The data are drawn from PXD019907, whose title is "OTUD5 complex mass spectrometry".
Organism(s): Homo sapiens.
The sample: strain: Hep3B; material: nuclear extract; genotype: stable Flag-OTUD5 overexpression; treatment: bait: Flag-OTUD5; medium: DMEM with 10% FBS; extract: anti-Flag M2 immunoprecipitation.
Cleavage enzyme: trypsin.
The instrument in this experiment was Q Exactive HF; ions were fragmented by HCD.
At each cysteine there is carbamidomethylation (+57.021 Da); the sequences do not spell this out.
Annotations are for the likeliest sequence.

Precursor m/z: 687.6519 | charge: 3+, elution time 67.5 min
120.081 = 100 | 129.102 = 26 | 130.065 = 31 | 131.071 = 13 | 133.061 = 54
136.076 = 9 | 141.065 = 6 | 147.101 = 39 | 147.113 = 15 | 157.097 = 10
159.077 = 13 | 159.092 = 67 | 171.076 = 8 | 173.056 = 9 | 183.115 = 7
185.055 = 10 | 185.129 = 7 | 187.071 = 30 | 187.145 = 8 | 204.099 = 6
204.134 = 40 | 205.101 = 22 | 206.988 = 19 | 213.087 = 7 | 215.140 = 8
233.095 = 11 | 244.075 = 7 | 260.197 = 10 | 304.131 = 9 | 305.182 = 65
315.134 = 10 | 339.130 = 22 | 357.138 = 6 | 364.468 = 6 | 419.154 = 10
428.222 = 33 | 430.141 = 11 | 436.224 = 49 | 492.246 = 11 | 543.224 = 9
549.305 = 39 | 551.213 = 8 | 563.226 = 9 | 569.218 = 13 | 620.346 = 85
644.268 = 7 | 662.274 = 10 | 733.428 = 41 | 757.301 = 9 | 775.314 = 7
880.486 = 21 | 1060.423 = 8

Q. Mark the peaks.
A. imm F (120.081), y6 (620.346), y3 (305.182), y4 (436.224), y7 (733.428), y2 (204.134), y5 (549.305), b2 (187.071), y1-H2O (129.102), internal TM-CO (205.101), y8 (880.486), y1 (147.113), a2 (159.077), internal TM (233.095), b4-H2O (430.141), b6 (662.274), b5-H2O (543.224), internal TMA (304.131), internal TI-CO (187.145), internal TI (215.140), b7-H2O (775.314), internal LA (185.129), b6-H2O (644.268)

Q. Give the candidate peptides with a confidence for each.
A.
- ADCTITMADSDFLALMTGK - very high

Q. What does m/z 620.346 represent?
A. The ion at m/z 620.346 is y6, corresponding to the last 6 residues (ALMTGK), charge 1+.

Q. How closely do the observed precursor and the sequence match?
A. +3.6 ppm, based on a calculated m/z of 687.6494.

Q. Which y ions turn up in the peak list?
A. y1, y2, y3, y4, y5, y6, y7 and y8.